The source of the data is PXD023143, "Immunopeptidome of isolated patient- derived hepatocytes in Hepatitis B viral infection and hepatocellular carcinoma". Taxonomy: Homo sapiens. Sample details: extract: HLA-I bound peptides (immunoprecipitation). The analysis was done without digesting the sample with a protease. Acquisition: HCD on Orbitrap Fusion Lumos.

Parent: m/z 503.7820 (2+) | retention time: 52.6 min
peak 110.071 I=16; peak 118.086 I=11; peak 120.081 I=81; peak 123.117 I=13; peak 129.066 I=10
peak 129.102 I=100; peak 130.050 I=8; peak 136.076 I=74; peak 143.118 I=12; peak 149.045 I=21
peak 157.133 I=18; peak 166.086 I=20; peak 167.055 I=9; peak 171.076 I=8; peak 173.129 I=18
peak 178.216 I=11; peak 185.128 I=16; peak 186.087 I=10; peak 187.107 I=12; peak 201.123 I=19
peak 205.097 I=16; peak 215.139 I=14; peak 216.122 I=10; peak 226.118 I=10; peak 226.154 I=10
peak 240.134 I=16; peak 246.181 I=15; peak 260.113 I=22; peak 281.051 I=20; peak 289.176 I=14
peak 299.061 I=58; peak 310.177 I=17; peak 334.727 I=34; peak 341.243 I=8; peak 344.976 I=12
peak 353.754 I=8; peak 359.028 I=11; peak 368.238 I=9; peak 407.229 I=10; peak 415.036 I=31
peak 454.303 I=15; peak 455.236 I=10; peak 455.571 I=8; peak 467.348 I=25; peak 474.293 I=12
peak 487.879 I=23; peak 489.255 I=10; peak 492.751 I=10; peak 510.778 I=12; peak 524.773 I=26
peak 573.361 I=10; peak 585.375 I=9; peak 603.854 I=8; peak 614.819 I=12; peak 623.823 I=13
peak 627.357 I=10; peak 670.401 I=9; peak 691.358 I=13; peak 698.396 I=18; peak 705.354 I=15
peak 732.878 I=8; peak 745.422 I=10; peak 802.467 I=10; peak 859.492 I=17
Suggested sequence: FGTQVVEKV - 99%
Molecular formula: C46H75N11O14
Monoisotopic mass: 1005.5495 Da
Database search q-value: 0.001
Source protein: Complement C3 (C3, P01024)
Organism: Homo sapiens
Measured neutral mass: 1005.549 Da
Ion assignments: 118.09 (y(1)+); 120.08 (imm(F)); 205.10 (b(2)+); 246.18 (y(2)+); 474.29 (y(4)+); 573.36 (y(5)+); 802.47 (y(7)+); 859.49 (y(8)+)